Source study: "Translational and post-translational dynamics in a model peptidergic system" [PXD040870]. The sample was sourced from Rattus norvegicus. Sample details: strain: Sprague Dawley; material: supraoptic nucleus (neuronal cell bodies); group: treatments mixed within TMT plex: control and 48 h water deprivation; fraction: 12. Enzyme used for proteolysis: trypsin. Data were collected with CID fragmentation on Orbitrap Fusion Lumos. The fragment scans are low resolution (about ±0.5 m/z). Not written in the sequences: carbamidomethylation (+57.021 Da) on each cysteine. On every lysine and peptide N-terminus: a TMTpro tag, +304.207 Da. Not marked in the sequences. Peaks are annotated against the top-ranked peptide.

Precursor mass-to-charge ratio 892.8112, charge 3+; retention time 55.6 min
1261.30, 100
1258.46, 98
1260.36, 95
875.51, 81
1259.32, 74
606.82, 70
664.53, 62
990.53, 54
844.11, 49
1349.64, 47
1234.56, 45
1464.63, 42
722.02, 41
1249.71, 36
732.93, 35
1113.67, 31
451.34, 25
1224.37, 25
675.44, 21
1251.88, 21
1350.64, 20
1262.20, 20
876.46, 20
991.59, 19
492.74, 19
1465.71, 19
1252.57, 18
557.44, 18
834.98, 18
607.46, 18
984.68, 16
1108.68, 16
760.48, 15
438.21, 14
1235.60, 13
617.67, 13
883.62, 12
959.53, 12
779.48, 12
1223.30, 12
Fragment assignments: y1 +K 451.34, y2 +K 883.62, y3 +T 984.68, y5^2 +VE 606.82, y6^2 +D 664.53, y7^2 +D 722.02, y8^2 +D 779.48, y9^2 +E 844.11, y14^2 1108.68, b4 760.48, b5 +D 875.51, b5^2 438.21, b6 +D 990.53, b8 +ED 1234.56, b8^2 617.67, b9 +D 1349.64, b9^2 675.44, b10 +D 1464.63, b10^2 732.93, y9-H2O^2 834.98, y4 or b14^2 1113.67, b5 13C 876.46, b6 13C 991.59, b8 13C 1235.60, b9 13C 1350.64, b10 13C 1465.71
Best match: RVAEDDEDDDVETKK
Posterior probability: 0.99
Elemental formula: C94[13C]21H189N23[15N]6O42
Calculated mass: 2675.4072 Da
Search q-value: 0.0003